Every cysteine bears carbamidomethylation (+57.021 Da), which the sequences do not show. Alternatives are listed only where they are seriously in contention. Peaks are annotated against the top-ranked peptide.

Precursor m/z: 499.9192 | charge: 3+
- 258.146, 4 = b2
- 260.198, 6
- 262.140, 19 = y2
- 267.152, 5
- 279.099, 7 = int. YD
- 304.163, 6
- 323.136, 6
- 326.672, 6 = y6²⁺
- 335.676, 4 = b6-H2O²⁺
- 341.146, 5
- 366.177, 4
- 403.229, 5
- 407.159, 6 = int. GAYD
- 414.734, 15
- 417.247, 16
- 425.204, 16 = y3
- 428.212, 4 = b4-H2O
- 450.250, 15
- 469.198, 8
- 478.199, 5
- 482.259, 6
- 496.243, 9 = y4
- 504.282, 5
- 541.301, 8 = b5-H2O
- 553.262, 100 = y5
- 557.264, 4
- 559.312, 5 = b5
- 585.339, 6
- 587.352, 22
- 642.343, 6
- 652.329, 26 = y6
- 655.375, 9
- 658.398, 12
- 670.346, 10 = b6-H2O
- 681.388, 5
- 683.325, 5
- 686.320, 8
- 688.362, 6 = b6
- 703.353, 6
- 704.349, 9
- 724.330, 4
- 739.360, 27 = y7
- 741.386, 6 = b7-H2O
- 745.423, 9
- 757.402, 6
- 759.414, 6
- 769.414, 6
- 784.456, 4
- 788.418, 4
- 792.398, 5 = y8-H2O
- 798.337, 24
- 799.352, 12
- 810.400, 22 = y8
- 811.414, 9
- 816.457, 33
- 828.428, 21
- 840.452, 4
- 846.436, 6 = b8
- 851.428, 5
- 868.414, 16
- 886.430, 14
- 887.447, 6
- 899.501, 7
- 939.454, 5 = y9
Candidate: EKSTLEASVGAYDK
Conf.: 99%
Modifications: none | Theoretical neutral mass: 1496.7359 Da | Precursor mass error: -0.1 ppm | Intensity explained: 44% | Backbone bonds with an ion: 9 of 13 | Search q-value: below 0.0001 | From protein: Peptide chain release factor 2 (prfB, Q1D377) | Protein's organism: Myxococcus xanthus | Measured neutral mass: 1496.736 Da | Order taken from the database: E1-K2, S3-L5, D13-K14

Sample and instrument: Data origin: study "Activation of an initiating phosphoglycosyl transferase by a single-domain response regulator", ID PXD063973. Origin (species): Myxococcus xanthus DK 1622. Experimental condition: strain: DK1622 background; material: cells. The enzyme used for digestion was trypsin. Fragmentation: HCD; instrument: Orbitrap Exploris 480.